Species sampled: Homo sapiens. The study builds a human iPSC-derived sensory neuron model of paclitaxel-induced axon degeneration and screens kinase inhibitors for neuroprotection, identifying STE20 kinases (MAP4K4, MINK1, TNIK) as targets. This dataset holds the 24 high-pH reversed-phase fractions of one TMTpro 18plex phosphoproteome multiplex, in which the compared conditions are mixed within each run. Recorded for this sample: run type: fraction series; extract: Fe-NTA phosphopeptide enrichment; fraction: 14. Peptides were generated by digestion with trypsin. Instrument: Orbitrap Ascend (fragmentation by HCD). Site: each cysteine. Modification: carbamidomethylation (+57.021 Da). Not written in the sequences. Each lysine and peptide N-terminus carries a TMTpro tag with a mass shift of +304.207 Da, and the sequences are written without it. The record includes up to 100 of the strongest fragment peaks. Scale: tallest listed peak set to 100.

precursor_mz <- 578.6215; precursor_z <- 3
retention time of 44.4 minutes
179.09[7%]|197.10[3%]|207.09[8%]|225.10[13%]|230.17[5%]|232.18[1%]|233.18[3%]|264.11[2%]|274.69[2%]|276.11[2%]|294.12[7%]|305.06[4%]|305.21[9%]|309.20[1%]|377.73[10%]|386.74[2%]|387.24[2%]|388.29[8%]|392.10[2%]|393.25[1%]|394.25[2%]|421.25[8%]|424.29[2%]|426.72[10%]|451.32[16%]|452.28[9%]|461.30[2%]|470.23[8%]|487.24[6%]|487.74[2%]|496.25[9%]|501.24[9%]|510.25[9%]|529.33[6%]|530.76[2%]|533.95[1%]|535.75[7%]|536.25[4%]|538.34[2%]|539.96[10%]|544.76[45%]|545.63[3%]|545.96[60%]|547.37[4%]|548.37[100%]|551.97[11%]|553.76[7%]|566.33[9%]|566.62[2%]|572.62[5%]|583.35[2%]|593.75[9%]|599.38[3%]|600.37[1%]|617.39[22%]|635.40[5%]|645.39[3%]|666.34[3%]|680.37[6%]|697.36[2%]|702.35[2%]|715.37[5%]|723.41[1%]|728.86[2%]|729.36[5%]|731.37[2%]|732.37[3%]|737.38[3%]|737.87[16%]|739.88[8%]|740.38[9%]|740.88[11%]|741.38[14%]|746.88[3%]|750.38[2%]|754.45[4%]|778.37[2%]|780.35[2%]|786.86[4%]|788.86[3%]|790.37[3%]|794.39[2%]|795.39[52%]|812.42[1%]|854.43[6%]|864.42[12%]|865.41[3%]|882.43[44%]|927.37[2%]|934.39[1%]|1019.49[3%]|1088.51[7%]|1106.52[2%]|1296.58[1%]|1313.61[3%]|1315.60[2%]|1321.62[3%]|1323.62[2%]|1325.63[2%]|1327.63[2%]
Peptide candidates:
#1 FNNDSHS[Phospho]PK (prob. 0.99)
Modifications: phosphorylation on S7
Calculated monoisotopic mass: 1732.8431 Da
Matched intensity: 67%
Backbone bonds with an ion: 8 of 8
Protein match: Rho GTPase-activating protein 12 (ARHGAP12, Q8IWW6)
Taxon: Homo sapiens
Observed mass: 1732.843 Da
Order taken from the database: none
Assigned peaks: 197.10 int(SH-CO), 207.09 int(SH-H2O), 225.10 int(SH), 274.69 y2 2+, 305.06 int(HS[Phospho]), 305.21 whole tag, 309.20 y3-H3PO4 2+, 377.73 y4-H3PO4 2+, 392.10 int(SHS[Phospho]), 421.25 y5-H3PO4 2+, 424.29 a1, 426.72 y4 2+, 451.32 y1, 452.28 b1, 470.23 y5 2+, 501.24 b6-H2O 2+, 510.25 b6 2+, 544.76 b7-H3PO4 2+, 545.96 prec-H3PO4 3+, 548.37 y2, 566.33 b2, 572.62 prec-H2O 3+, 593.75 b7 2+, 617.39 y3-H3PO4, 680.37 b3, 697.36 y3-H2O, 715.37 y3, 754.45 y4-H3PO4, 778.37 b4-NH3, 795.39 b4, 854.43 a5, 864.42 b5-H2O, 865.41 b5-NH3, 882.43 b5, 1019.49 b6, 1088.51 b7-H3PO4